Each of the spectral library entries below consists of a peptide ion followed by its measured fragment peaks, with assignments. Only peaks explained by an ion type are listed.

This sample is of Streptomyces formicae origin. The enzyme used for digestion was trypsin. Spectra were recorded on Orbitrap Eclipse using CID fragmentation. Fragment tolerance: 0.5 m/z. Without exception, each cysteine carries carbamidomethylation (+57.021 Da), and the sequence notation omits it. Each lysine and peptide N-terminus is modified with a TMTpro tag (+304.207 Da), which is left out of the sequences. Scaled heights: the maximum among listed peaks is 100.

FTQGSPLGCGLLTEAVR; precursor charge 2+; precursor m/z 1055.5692
424.29 7 [a1]
452.35 23 [b1]
553.37 15 [b2]
575.41 7 [y5]
681.35 35 [b3]
688.42 7 [y6]
738.44 13 [b4]
797.43 11 [a5]
807.45 8 [b5-H2O]
825.47 58 [b5]
826.35 11 [b5 iso1]
858.49 13 [y8]
1018.55 14 [y9 or b7-NH3]
1035.60 26 [b7]
1046.54 8 [prec-H2O^2]
1075.61 38 [y10]
1092.59 9 [b8]
1252.58 9 [b9]
1285.71 100 [y12]
1286.69 15 [y12 iso1]
1372.79 26 [y13]
1422.73 17 [b11]
1429.78 64 [y14]
1430.80 13 [y14 iso1]
1535.81 14 [b12]
1540.67 6 [y15-NH3]
1557.82 21 [y15]
1636.88 7 [b13]
1658.85 64 [y16]
1659.85 14 [y16 iso1]
1747.83 6 [b14-H2O]
1765.96 12 [b14]
1935.99 18 [b16]
1936.93 8 [b16 iso1]
Confidence: high

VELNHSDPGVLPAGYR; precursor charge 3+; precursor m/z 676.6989
404.21 3 [b1]
449.26 16 [b5^2 or y4-NH3]
465.27 4 [y9^2]
492.77 17 [b6^2]
533.26 11 [b2]
550.28 100 [b7^2]
563.27 19 [y5]
564.31 9 [y5 iso1]
627.28 6 [b9^2]
634.90 7 [y12^2]
646.50 7 [b3]
659.36 8 [y6-NH3]
733.44 9 [b11^2]
760.47 22 [b4]
761.46 13 [b4 iso1]
929.52 84 [y9]
1044.54 16 [y10]
1099.63 4 [b7]
1131.58 8 [y11]
Confidence: high

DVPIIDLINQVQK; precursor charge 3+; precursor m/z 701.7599
451.37 42 [y1]
452.33 12 [y1 iso1]
479.27 13 [b6^2]
519.33 5 [b2]
535.83 19 [b7^2]
561.35 5 [y2-H2O]
562.37 9 [y2-NH3]
563.31 3 [y2-NH3 iso1]
579.39 100 [y2]
580.35 37 [y2 iso1]
592.86 34 [b8^2]
678.45 25 [y3]
679.43 9 [y3 iso1]
713.44 19 [b10^2]
729.43 6 [b4]
762.94 52 [b11^2]
903.53 4 [y5-NH3]
920.53 16 [y5]
921.51 10 [y5 iso1]
957.60 10 [b6]
958.56 7 [b6 iso1]
1070.66 7 [b7]
1183.74 11 [b8]
Confidence: high